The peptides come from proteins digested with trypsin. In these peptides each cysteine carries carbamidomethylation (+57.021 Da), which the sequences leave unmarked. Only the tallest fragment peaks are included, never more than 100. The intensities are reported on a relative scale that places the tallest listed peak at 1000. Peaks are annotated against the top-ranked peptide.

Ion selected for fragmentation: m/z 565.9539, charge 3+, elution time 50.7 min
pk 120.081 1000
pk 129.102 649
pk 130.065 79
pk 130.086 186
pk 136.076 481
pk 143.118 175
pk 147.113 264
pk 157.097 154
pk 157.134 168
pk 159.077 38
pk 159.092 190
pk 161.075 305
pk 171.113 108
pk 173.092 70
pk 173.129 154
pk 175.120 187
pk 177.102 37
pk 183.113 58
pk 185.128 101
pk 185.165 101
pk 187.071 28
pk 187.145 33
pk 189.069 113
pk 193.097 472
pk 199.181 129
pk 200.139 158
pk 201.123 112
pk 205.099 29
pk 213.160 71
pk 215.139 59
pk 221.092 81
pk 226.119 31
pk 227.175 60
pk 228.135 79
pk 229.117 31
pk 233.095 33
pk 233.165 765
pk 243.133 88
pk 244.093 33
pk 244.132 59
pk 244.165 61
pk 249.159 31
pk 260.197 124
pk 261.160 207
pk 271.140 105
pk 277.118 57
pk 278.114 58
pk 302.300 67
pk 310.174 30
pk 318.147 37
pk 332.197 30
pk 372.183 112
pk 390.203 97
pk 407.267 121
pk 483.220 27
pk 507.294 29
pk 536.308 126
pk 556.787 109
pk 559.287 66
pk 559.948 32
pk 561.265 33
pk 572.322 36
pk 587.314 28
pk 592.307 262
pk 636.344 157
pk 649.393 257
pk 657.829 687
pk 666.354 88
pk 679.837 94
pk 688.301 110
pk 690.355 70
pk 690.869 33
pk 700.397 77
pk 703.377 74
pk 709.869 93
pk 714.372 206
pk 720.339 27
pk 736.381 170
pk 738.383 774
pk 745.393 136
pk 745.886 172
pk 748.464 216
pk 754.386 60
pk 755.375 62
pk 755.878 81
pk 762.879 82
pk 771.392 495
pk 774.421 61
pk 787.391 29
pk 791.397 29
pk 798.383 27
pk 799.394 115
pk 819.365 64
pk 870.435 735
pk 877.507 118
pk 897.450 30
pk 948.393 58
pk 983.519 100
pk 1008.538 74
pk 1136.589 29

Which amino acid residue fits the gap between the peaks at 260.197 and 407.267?
The two peaks differ by 147.070; this matches phenylalanine (F), residue mass 147.068.

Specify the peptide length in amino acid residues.
The peptide has 14 residues.

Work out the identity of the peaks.
147.113 y1 +K, 260.197 y2 +I, 407.267 y3 +F, 536.308 y4 +E, 649.393 y5 +L, 748.464 y6 +V, 877.507 y7 +E, 1008.538 y8 +M, 1136.589 y9 +Q, 690.355 y11++ +DK, 754.386 y12++ +Q, 189.069 b2 +GM, 688.301 b6, 819.365 b7 +M, 948.393 b8 +E, 129.102 y1-H2O, 130.086 y1-NH3, 745.393 y12-H2O++, 745.886 y12-NH3++, 161.075 a2, 559.948 precursor-H2O+++, 390.203 LEF internal, 120.081 immonium F

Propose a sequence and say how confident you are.
GMQDKQMEVLEFIK - 0.99

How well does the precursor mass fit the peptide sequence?
The calculated value is m/z 565.9530, and the resulting error is +1.6 ppm.

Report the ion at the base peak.
m/z 120.081 is due to immonium F, that is, the immonium ion of phenylalanine.

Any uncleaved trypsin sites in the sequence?
Cleavage was missed after K5, for a total of 1.

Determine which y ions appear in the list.
y1, y2, y3, y4, y5, y6, y7, y8, y9, y11 and y12.